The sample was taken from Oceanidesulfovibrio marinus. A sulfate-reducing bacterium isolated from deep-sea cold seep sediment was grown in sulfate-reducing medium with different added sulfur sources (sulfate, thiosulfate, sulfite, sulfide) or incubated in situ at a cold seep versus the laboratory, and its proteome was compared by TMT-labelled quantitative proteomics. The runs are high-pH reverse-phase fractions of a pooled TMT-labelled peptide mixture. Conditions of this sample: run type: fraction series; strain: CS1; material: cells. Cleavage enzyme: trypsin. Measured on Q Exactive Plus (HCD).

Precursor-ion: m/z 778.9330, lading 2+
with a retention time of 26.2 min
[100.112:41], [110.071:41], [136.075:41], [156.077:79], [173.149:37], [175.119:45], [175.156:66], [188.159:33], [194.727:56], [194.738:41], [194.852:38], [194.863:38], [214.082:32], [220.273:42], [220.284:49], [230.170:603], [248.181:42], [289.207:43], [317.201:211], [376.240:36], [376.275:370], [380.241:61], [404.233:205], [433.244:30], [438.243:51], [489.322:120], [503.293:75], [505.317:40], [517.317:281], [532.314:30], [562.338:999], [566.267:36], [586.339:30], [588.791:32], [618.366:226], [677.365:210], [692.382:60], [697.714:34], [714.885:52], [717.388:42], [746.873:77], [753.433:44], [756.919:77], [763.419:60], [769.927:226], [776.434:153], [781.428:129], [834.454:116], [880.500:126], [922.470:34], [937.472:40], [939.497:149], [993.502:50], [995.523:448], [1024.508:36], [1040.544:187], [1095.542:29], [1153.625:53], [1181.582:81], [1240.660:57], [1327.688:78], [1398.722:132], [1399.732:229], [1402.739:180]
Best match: (tmt)-SSITYVDGEK(tmt) - 99%
Modified residues: a TMT 6/10/11-plex tag on the N-terminus and a TMT 6/10/11-plex tag on K10
Molecular formula: C63[13C]8H115N13[15N]2O23
Monoisotopic mass: 1555.8499 Da
Share of listed intensity explained: 69%
Cleavages seen: 9 of 9
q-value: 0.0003
Order taken from the database: none
What each peak is: 136.075 = immonium Y | 230.170 = intact tag | 289.207 = a1 | 317.201 = b1 | 376.240 = a2 | 376.275 = y1 | 404.233 = b2 | 489.322 = a3 | 505.317 = y2 | 517.317 = b3 | 562.338 = y3 | 618.366 = b4 | 677.365 = y4 | 753.433 = a5 | 763.419 = b5-H2O | 769.927 = precursor-H2O++ | 776.434 = y5 | 781.428 = b5 | 880.500 = b6 | 922.470 = y6-NH3 | 939.497 = y6 | 995.523 = b7 | 1040.544 = y7 | 1153.625 = y8 | 1181.582 = b9 | 1240.660 = y9